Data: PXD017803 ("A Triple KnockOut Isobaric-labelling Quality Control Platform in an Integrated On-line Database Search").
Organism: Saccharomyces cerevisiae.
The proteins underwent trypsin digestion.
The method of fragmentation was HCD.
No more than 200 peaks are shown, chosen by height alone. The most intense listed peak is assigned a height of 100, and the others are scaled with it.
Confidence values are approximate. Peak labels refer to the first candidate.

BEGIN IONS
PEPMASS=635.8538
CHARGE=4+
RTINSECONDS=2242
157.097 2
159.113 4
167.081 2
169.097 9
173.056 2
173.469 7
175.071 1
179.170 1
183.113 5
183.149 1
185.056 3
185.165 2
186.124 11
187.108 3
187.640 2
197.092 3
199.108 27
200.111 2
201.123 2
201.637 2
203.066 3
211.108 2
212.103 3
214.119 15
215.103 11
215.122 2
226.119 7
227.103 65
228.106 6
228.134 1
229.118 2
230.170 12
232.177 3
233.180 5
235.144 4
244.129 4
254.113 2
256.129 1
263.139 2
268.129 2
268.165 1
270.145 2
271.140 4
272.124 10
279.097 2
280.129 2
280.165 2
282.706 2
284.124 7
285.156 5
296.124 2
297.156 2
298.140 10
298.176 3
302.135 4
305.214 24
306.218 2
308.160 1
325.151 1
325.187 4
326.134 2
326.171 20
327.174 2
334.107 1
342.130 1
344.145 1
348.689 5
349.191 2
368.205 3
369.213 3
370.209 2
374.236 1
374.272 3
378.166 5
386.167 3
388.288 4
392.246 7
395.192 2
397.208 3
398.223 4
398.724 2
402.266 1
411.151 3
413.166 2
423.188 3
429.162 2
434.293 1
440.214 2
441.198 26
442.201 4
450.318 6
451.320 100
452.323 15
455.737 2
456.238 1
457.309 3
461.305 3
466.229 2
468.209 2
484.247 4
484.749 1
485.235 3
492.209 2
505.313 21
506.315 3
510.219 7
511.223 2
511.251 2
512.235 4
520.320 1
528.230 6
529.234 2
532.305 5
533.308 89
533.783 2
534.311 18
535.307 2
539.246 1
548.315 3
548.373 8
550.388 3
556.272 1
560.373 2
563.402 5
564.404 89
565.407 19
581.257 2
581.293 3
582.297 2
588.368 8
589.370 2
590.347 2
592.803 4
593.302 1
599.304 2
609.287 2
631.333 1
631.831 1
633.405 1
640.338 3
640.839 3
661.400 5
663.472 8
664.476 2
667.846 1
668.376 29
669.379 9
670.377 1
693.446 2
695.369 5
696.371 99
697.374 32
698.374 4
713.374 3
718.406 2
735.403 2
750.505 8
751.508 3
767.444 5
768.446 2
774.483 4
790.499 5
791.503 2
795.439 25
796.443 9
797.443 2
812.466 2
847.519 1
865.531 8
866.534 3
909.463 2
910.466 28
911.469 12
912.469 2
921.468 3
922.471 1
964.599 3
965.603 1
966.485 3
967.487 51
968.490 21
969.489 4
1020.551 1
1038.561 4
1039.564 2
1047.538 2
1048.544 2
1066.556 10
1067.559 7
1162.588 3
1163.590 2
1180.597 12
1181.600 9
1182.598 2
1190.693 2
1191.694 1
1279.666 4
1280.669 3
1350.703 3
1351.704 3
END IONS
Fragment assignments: 451.320 y1 | 564.404 y2 | 282.706 y2++ | 663.472 y3 | 750.505 y4 | 865.531 y5 | 964.599 y6 | 1190.693 y8 | 402.266 b1 | 533.308 b2 | 696.371 b3 | 795.439 b4 | 910.466 b5 | 967.487 b6 | 1066.556 b7 | 1180.597 b8 | 1279.666 b9 | 1350.703 b10 | 434.293 y1-NH3 | 847.519 y5-H2O | 1162.588 b8-H2O | 374.272 a1 | 505.313 a2 | 668.376 a3 | 767.444 a4 | 1038.561 a7 | 157.097 internal-GV | 159.113 internal-SV-CO | 169.097 internal-AP | 173.056 internal-DG | 175.071 internal-DS-CO | 185.056 internal-DS-H2O | 186.124 internal-VN-CO | 187.108 internal-SV | 199.108 internal-PE-CO | 201.123 internal-EV-CO | 203.066 internal-DS | 211.108 internal-EV-H2O | 214.119 internal-VN | 215.103 internal-VD | 227.103 internal-PE | 229.118 internal-EV | 235.144 internal-YV-CO | 263.139 internal-YV | 268.165 internal-VAP | 271.140 internal-GVN | 272.124 internal-VDG | 280.129 internal-APE-H2O | 284.124 internal-VDS-H2O | 285.156 internal-NVA | 298.140 internal-APE | 302.135 internal-VDS | 308.160 internal-PEV-H2O | 326.134 internal-EVD-H2O | 326.171 internal-PEV | 344.145 internal-EVD | 370.209 internal-GVNV | 378.166 internal-YVD | 386.167 internal-DGVN | 397.208 internal-VAPE | 441.198 internal-PEVD | 528.230 internal-PEVDS | 305.214 whole tag | 200.111 internal-PE-CO iso1 | 215.122 internal-VN iso1 | 228.106 internal-PE iso1 | 306.218 whole tag iso1 | 327.174 internal-PEV iso1 | 442.201 internal-PEVD iso1 | 452.323 y1 iso1 | 506.315 a2 iso1 | 529.234 internal-PEVDS iso1 | 534.311 b2 iso1 | 535.307 b2 iso2 | 565.407 y2 iso1 | 664.476 y3 iso1 | 669.379 a3 iso1 | 670.377 a3 iso2 | 697.374 b3 iso1 | 698.374 b3 iso2 | 751.508 y4 iso1 | 768.446 a4 iso1 | 796.443 b4 iso1 | 797.443 b4 iso2 | 866.534 y5 iso1 | 911.469 b5 iso1 | 912.469 b5 iso2 | 965.603 y6 iso1 | 968.490 b6 iso1 | 969.489 b6 iso2 | 1039.564 a7 iso1 | 1067.559 b7 iso1 | 1163.590 b8-H2O iso1 | 1181.600 b8 iso1 | 1182.598 b8 iso2 | 1191.694 y8 iso1 | 1280.669 b9 iso1 | 1351.704 b10 iso1
Ranking:
1. [+304.2054]-PMYVDGVNVAPEVDSVLK[+304.2054] (prob. 0.99)
Calculated mass: 2539.3817 Da | Mass error: +1.7 ppm | Intensity explained: 79% | Organism: Saccharomyces cerevisiae